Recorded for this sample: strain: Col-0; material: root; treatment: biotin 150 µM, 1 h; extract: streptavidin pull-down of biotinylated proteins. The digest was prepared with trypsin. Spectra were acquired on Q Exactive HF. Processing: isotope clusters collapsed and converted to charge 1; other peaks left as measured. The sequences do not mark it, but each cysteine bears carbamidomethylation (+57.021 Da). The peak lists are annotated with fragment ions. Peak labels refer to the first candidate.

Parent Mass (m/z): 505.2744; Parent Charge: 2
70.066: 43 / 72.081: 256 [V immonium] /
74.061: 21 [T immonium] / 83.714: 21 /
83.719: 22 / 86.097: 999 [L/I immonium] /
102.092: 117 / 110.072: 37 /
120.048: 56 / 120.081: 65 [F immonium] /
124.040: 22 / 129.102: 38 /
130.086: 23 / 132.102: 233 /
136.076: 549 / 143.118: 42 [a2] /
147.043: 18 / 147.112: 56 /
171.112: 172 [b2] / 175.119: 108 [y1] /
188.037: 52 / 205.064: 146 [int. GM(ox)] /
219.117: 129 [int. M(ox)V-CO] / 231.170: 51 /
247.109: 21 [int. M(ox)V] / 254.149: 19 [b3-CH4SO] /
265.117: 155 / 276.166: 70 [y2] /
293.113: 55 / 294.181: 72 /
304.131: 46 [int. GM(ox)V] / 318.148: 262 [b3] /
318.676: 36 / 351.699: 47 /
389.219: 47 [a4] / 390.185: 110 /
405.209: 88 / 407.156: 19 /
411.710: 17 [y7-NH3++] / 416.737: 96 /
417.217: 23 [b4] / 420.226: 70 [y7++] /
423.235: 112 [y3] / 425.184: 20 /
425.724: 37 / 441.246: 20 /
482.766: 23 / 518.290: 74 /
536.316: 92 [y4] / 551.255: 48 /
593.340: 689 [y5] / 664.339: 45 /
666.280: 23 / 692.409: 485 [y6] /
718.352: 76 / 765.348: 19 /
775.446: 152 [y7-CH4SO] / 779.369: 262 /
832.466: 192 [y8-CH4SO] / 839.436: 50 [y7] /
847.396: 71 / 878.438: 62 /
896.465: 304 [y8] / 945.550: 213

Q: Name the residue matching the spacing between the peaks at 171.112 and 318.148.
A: Subtraction gives 147.036, which matches the residue mass of methionine (M) with oxidation (147.035).

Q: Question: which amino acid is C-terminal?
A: Arginine [R].

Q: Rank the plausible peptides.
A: {"IGM(ox)VGLFTR": "90%"}

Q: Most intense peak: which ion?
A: The peak at m/z 86.097 is the ion L/I immonium, which here means the immonium ion of leucine or isoleucine.

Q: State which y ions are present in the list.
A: y1, y2, y3, y4, y5, y6, y7 and y8.